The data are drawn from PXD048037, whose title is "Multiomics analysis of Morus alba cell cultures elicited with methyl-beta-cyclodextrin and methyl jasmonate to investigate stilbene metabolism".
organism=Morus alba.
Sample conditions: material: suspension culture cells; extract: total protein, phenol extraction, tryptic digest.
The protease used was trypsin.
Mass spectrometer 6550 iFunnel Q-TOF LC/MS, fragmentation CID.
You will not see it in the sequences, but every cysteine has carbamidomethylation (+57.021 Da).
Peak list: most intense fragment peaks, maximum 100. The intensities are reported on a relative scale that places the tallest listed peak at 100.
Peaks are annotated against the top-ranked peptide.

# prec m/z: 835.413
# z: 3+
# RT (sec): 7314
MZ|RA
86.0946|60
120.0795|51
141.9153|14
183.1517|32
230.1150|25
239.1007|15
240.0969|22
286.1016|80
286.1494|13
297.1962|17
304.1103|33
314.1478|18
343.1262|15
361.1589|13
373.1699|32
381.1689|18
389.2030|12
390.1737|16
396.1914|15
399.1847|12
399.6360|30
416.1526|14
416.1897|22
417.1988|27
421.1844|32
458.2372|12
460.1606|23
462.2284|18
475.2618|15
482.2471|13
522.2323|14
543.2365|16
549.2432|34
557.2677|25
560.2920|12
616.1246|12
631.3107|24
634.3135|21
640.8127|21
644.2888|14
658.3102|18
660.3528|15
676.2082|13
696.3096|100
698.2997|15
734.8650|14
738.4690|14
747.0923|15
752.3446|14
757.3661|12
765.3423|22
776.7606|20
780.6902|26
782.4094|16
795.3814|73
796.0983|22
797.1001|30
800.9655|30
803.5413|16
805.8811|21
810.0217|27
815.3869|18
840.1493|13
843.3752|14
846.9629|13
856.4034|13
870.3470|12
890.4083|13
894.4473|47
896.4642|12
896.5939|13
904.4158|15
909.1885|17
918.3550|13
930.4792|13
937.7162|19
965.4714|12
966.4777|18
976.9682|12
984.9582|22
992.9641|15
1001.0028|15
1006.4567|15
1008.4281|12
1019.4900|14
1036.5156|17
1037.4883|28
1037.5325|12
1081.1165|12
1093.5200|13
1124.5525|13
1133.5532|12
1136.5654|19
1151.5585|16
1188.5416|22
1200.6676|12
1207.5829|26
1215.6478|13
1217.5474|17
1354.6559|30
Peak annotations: -
Candidate: no peptide assigned